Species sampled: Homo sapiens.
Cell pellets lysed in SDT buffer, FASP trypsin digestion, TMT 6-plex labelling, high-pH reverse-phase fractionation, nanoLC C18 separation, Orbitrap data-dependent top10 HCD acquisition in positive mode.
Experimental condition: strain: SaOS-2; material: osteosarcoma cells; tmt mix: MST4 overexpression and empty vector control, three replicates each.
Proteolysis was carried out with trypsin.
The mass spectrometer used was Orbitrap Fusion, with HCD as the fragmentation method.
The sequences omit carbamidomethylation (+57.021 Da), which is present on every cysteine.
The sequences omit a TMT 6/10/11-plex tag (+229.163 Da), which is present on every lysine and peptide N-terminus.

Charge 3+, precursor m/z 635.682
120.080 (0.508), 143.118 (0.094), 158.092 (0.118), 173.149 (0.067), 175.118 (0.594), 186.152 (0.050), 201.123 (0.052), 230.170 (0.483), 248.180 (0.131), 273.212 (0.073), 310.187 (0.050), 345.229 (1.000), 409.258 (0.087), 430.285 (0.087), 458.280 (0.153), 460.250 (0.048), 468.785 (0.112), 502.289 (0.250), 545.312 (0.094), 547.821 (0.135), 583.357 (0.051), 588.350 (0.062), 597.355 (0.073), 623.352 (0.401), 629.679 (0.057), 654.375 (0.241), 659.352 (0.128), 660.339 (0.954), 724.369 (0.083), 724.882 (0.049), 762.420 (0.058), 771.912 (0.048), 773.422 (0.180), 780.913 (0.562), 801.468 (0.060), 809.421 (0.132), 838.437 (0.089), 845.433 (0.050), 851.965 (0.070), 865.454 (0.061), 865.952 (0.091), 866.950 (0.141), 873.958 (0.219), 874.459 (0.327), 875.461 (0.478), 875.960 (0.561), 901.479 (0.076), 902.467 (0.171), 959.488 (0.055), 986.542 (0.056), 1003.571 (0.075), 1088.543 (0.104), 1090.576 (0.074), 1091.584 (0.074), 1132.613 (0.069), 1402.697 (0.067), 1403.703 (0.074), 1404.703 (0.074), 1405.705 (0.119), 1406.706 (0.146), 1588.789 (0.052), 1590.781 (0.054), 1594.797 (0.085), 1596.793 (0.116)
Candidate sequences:
  DISDIEGEKDGIR, 99%
Mods: only the fixed ones
Calculated mass: 1904.0257 Da
Cleavages seen: 11 of 12
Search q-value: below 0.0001
Organism: Homo sapiens
Labelled peaks:
175.12	y1
460.25	y4
409.26	y5 2+
1003.57	y7
502.29	y7 2+
1132.61	y8
623.35	y9 2+
458.28	b2
545.31	b3
660.34	b4
773.42	b5
902.47	b6
959.49	b7
780.91	b10 2+
809.42	b11 2+
158.09	y1-NH3
986.54	y7-NH3
771.91	b10-H2O 2+
430.29	a2
629.68	prec-H2O 3+
201.12	int IS
659.35	int GEKD
230.17	whole tag